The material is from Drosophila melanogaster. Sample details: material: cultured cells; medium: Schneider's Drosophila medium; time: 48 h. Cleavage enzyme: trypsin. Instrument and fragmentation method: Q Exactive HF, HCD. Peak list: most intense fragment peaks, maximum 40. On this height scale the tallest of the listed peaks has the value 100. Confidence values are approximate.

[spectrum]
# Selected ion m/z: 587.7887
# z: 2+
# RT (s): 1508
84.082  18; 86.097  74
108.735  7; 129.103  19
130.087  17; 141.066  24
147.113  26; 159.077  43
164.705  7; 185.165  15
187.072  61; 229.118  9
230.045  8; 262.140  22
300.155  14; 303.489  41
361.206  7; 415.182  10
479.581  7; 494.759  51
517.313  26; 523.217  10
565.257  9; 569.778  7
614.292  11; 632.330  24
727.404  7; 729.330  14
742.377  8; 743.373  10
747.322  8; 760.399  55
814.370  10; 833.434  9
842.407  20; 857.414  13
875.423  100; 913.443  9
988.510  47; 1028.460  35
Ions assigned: 147.113 y1 +K | 262.140 y2 +D | 361.206 y3 +V | 517.313 y4 +R | 632.330 y5 +D | 760.399 y6 +Q | 875.423 y7 +D | 988.510 y8 +L | 494.759 y8(2+) | 187.072 b2 +GE | 300.155 b3 +L | 415.182 b4 +D | 814.370 b7 +QDR | 913.443 b8 +V | 1028.460 b9 +D | 129.103 y1-18 | 130.087 y1-17 | 742.377 y6-18 | 743.373 y6-17 | 857.414 y7-18 | 159.077 a2 | 229.118 internal LD | 84.082 imm(K-17) | 86.097 imm(L/I)
Peptide matches:
1) GELDQDRVDK (0.99)
Molecular formula: C47H79N15O20
Calculated mass: 1173.5626 Da
Bonds covered: 8 of 9
From protein: E1 ubiquitin-activating enzyme (Uba1, Q8T0L3)
Position in protein: 959-968
Protein's organism: Drosophila melanogaster
Order not shown by the fragments: G1-E2